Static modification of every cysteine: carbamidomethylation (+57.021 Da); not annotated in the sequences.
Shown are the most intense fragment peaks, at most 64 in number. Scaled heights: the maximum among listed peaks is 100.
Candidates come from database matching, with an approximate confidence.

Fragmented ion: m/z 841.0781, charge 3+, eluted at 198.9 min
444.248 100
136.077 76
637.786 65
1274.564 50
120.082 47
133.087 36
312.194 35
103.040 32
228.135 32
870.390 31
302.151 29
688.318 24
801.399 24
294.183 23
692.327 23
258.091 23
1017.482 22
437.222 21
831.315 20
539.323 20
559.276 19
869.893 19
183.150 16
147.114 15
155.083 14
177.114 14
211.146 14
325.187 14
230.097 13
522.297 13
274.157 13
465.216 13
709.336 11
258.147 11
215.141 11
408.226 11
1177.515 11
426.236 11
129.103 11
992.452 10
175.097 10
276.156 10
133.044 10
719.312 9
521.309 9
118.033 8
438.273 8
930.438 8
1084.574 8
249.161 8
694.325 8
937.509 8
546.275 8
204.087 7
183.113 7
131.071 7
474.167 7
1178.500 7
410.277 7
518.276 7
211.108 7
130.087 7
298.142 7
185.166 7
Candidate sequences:
1. INPLTPFPGFYPCSEIEDPAEK: 0.99
Modifications: only the fixed ones
Calculated mass: 2520.1883 Da
Precursor mass error: +9.6 ppm
Explained intensity: 78%
Assigned peaks: 120.08 -> immonium F; 129.10 -> y1-H2O; 130.09 -> y1-NH3; 133.04 -> immonium C(cam); 136.08 -> immonium Y; 147.11 -> y1; 155.08 -> int(PG); 183.15 -> int(PL-CO); 211.11 -> b2-NH3; 211.15 -> int(PL); 215.14 -> int(LT); 228.14 -> b2; 230.10 -> int(PC-CO); 258.09 -> int(PC); 258.15 -> y2-H2O; 276.16 -> y2; 294.18 -> int(PLT-H2O); 298.14 -> int(PAE); 302.15 -> int(FPG); 312.19 -> int(PLT); 325.19 -> b3; 410.28 -> a4; 426.24 -> y4-H2O; 438.27 -> b4; 444.25 -> y4; 465.22 -> int(PGFY); 474.17 -> int(PCSE); 521.31 -> b5-H2O; 522.30 -> b5-NH3; 539.32 -> b5; 546.28 -> int(PFPGF); 559.28 -> y5; 637.79 -> y11++; 688.32 -> y6; 709.34 -> int(PFPGFY); 719.31 -> y12++; 801.40 -> y7; 869.89 -> y15++; 870.39 -> y15++ 13C; 930.44 -> y8; 937.51 -> b9; 1017.48 -> y9; 1177.52 -> y10; 1274.56 -> y11

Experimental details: The sample is from Homo sapiens. The sample: method: Q Exactive, LC-MS/MS. The proteins were cleaved with trypsin. Fragmentation was carried out by HCD.